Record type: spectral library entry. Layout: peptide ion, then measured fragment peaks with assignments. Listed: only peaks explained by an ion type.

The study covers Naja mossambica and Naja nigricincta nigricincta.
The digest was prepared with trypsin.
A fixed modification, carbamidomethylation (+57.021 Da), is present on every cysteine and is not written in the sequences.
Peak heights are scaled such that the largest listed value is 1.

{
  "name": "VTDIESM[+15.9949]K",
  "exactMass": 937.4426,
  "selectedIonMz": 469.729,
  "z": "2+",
  "peakList": [[129.102, 0.192, "y1-H2O"], [147.112, 0.130, "y1"], [173.128, 1.000, "a2"], [183.112, 0.073, "b2-H2O"], [201.123, 0.653, "b2"], [230.150, 0.069, "y2-CH4SO"], [294.148, 0.169, "y2"], [298.138, 0.188, "b3-H2O"], [316.149, 0.158, "b3"], [317.181, 0.309, "y3-CH4SO"], [358.160, 0.063, "DIE internal"], [381.179, 0.381, "y3"], [446.225, 0.235, "y4-CH4SO"], [492.210, 0.120, "y4-H2O"], [510.221, 0.284, "y4"], [559.307, 0.273, "y5-CH4SO"], [623.301, 0.383, "y5"], [674.332, 0.955, "y6-CH4SO"], [738.333, 0.687, "y6"], [775.382, 0.542, "y7-CH4SO"], [839.378, 0.588, "y7"]]
}
Confidence: 99%

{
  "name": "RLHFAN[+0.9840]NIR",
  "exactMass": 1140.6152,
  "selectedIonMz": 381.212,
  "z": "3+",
  "peakList": [[120.081, 1.000, "imm. F"], [157.108, 0.039, "y1-H2O"], [158.093, 0.031, "y1-NH3"], [175.119, 0.141, "y1"], [191.117, 0.064, "FA-CO internal"], [195.124, 0.031, "b3-H2O^2"], [204.129, 0.141, "b3^2"], [219.113, 0.035, "FA internal"], [230.076, 0.040, "N[+0.9840]N internal"], [242.197, 0.068, "a2"], [270.192, 0.120, "b2"], [271.177, 0.026, "y2-NH3"], [277.663, 0.112, "b4^2"], [288.202, 0.057, "y2"], [313.181, 0.020, "b5^2"], [370.697, 0.029, "b6^2"], [379.256, 0.141, "a3"], [385.219, 0.054, "y3-NH3"], [389.240, 0.082, "b3-H2O"], [390.224, 0.049, "b3-NH3"], [402.245, 0.362, "y3"], [407.250, 0.826, "b3"], [427.720, 0.018, "b7^2"], [499.261, 0.018, "y4-H2O"], [500.246, 0.065, "y4-NH3"], [517.272, 0.427, "y4"], [571.288, 0.027, "y5-NH3"], [588.309, 0.392, "y5"], [735.378, 0.086, "y6"]]
}
Confidence: 99%

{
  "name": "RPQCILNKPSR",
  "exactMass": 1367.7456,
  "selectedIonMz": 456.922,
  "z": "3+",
  "peakList": [[133.043, 0.185, "imm. C(cam)"], [158.092, 0.033, "y1-NH3"], [175.119, 0.308, "y1"], [180.105, 0.064, "y3^2"], [185.092, 0.028, "PS internal"], [226.119, 0.203, "PQ internal"], [243.145, 0.053, "NK internal"], [254.162, 0.139, "b2"], [271.629, 0.162, "b4^2"], [301.174, 0.051, "y5^2"], [341.192, 0.055, "y3-H2O"], [342.177, 0.077, "y3-NH3"], [359.203, 1.000, "y3"], [382.221, 0.153, "b3"], [451.245, 0.288, "precursor-NH3^3"], [487.299, 0.177, "y4"], [514.256, 0.085, "a4"], [542.249, 0.416, "b4"], [545.301, 0.064, "b9-H2O^2"], [584.314, 0.107, "y5-NH3"], [601.341, 0.490, "y5"], [627.337, 0.193, "a5"], [655.336, 0.419, "b5"], [697.403, 0.052, "y6-NH3"], [714.427, 0.203, "y6"], [740.420, 0.078, "a6"], [768.419, 0.167, "b6"], [882.463, 0.097, "b7"]]
}
Confidence: 99%

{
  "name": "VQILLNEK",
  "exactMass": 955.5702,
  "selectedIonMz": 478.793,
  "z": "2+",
  "peakList": [[129.102, 0.284, "y1-H2O"], [130.086, 0.134, "y1-NH3"], [147.112, 0.216, "y1"], [199.180, 0.136, "IL-CO internal"], [200.139, 0.095, "a2"], [211.108, 0.357, "b2-NH3"], [227.175, 0.185, "IL internal"], [228.134, 1.000, "b2"], [244.093, 0.099, "NE internal"], [258.144, 0.111, "y2-H2O"], [276.156, 0.129, "y2"], [341.217, 0.158, "b3"], [357.176, 0.116, "LNE internal"], [373.171, 0.192, "y3-NH3"], [390.197, 0.494, "y3"], [420.252, 0.303, "y7-H2O^2"], [470.259, 0.048, "LLNE internal"], [486.259, 0.074, "y4-NH3"], [503.281, 0.421, "y4"], [616.364, 0.524, "y5"], [729.449, 0.844, "y6"], [840.479, 0.266, "y7-NH3"], [857.505, 0.049, "y7"]]
}
Confidence: 99%

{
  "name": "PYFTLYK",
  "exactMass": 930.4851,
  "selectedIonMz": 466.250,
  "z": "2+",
  "peakList": [[120.081, 0.069, "imm. F"], [129.102, 0.323, "y1-H2O"], [130.086, 0.227, "y1-NH3"], [136.076, 0.496, "imm. Y"], [147.112, 0.406, "y1"], [233.128, 1.000, "a2"], [261.124, 0.215, "b2"], [292.166, 0.070, "y2-H2O"], [310.176, 0.610, "y2"], [344.198, 0.292, "FTL-H2O internal"], [362.206, 0.081, "FTL internal"], [394.177, 0.177, "YFT-H2O internal"], [408.193, 0.092, "b3"], [412.187, 0.224, "YFT internal"], [423.260, 0.180, "y3"], [491.228, 0.093, "b4-H2O"], [509.239, 0.071, "b4"], [524.310, 0.208, "y4"], [671.375, 0.479, "y5"], [834.438, 0.463, "y6"]]
}
Confidence: 99%

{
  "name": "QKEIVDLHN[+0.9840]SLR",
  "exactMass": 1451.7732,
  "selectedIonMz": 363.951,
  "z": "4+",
  "peakList": [[120.081, 0.913, "b2-H2O^2"], [158.092, 0.084, "y1-NH3"], [175.119, 0.420, "y1"], [201.124, 0.218, "SL internal"], [240.134, 0.372, "b2-NH3"], [251.150, 0.113, "LH internal"], [253.093, 0.089, "HN[+0.9840] internal"], [270.192, 0.143, "y2-H2O"], [288.203, 0.421, "y2"], [305.160, 0.120, "y5-H2O^2"], [314.164, 1.000, "y5^2"], [366.177, 0.133, "DLH internal"], [368.191, 0.083, "b3-H2O"], [369.176, 0.328, "b3-NH3"], [370.707, 0.308, "y6^2"], [375.236, 0.647, "y3"], [386.204, 0.210, "b3"], [428.220, 0.578, "y7^2"], [473.236, 0.085, "y4-NH3"], [477.755, 0.217, "y8^2"], [490.263, 0.982, "y4"], [627.322, 0.317, "y5"]]
}
Confidence: 99%